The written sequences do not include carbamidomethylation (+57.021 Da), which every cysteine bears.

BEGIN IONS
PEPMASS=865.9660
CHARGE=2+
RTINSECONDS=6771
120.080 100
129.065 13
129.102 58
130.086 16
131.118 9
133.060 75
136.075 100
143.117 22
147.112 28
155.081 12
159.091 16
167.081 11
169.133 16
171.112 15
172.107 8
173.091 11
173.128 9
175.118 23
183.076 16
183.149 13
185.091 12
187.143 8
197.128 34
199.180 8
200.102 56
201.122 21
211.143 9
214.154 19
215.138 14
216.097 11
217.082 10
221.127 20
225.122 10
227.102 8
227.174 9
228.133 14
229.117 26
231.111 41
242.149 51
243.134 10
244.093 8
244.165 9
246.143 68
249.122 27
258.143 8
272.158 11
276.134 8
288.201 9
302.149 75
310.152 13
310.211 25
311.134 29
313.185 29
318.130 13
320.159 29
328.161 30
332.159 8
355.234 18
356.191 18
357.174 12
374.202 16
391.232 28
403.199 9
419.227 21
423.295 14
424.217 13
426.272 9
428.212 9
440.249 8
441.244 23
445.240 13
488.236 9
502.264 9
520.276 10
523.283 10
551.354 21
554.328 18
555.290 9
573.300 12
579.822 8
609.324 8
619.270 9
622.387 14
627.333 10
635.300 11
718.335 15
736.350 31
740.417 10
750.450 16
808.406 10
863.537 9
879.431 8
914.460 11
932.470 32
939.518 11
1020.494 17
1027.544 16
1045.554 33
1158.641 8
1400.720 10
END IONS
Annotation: 133.06 y1 +N; 246.14 y2 +L; 374.20 y3 +Q; 445.24 y4 +A; 573.30 y5 +Q; 249.12 b2 +FT; 320.16 b3 +A; 419.23 b4 +V; 520.28 b5 +T; 635.30 b6 +D; 736.35 b7 +T; 932.47 b9 +PV; 1045.55 b10 +L; 1158.64 b11 +L; 228.13 y2-H2O; 229.12 y2-NH3; 356.19 y3-H2O; 357.17 y3-NH3; 428.21 y4-NH3; 231.11 b2-H2O; 302.15 b3-H2O; 502.26 b5-H2O; 718.34 b7-H2O; 914.46 b9-H2O; 1027.54 b10-H2O; 221.13 a2; 391.23 a4; 272.16 internal-TAV; 310.21 internal-PVL; 313.19 internal-LQA; 318.13 internal-TDT; 328.16 internal-QAQ; 355.23 internal-LLQ; 423.30 internal-PVLL; 426.27 internal-LLQA; 441.24 internal-LQAQ; 551.35 internal-PVLLQ; 622.39 internal-PVLLQA; 120.08 immonium F
Likeliest peptide: FTAVTDTPVLLQAQLN
Conf.: firm, 99%
Modifications: none | Calculated monoisotopic mass: 1729.9251 Da | Error: -4.4 ppm | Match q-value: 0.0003 | Protein: Nebulin (Neb, A0A571BF58) | Protein positions: 744-759 | Termini: one end was not made by the enzyme

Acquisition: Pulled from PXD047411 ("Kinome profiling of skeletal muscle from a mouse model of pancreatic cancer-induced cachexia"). Source species: Mus musculus. The study examines how pancreatic cancer-induced cachexia changes the active kinome of skeletal muscle. Mice received orthotopic pancreatic cancer cells or a sham surgery. Quadriceps muscle was collected when tumour-bearing mice showed cachexia and was profiled by kinase inhibitor bead enrichment and LC-MS/MS. Recorded for this sample: strain: C57BL/6J; material: quadriceps muscle; extract: multiplexed kinase inhibitor bead enrichment. Enzyme used for proteolysis: trypsin. Fragmentation was carried out by HCD, with Q Exactive HF as the instrument.